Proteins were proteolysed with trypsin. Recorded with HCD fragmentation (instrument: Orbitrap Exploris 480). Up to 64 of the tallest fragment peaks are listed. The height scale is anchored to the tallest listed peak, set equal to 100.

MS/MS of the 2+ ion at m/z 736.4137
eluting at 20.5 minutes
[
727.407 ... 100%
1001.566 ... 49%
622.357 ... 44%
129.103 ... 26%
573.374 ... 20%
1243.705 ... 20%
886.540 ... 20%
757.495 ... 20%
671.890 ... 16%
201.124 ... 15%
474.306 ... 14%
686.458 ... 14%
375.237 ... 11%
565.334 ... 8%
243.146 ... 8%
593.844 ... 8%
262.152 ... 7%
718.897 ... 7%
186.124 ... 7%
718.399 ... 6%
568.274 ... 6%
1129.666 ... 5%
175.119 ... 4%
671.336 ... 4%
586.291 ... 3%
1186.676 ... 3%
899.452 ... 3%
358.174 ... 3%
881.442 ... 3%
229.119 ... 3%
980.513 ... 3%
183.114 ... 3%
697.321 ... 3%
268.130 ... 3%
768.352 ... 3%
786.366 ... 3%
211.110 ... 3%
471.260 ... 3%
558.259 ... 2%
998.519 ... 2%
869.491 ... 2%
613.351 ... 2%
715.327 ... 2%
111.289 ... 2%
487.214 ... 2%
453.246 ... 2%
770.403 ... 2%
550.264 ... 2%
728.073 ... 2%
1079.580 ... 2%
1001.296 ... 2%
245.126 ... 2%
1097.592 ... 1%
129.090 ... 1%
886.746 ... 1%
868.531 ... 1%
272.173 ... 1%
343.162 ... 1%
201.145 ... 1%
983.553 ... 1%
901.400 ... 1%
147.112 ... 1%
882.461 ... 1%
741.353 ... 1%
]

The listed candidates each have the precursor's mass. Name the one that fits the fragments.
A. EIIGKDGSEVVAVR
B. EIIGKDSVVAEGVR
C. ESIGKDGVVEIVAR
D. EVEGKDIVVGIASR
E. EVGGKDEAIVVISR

E, EVGGKDEAIVVISR. Per candidate, the matched b and y ions number 2 for A, 3 for B, 2 for C, 6 for D and 25 for E.

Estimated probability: 99%
Ions assigned: 175.119 is y(1); 186.124 is internal GK; 201.124 is a(2); 211.110 is b(2)-H2O; 229.119 is b(2); 243.146 is internal GGK; 245.126 is y(2)-NH3; 262.152 is y(2); 268.130 is b(3)-H2O; 343.162 is b(4); 358.174 is internal GGKD; 375.237 is y(3); 453.246 is b(5)-H2O; 471.260 is b(5); 474.306 is y(4); 565.334 is y(10)++; 568.274 is b(6)-H2O; 573.374 is y(5); 586.291 is b(6); 593.844 is y(11)++; 613.351 is y(12)-H2O++; 622.357 is y(12)++; 671.890 is y(13)++; 686.458 is y(6); 697.321 is b(7)-H2O; 715.327 is b(7); 727.407 is p-H2O++; 757.495 is y(7); 768.352 is b(8)-H2O; 786.366 is b(8); 868.531 is y(8)-H2O; 881.442 is b(9)-H2O; 886.540 is y(8); 899.452 is b(9); 980.513 is b(10)-H2O; 983.553 is y(9)-H2O; 998.519 is b(10); 1001.566 is y(9); 1079.580 is b(11)-H2O; 1097.592 is b(11); 1129.666 is y(10); 1186.676 is y(11); 1243.705 is y(12)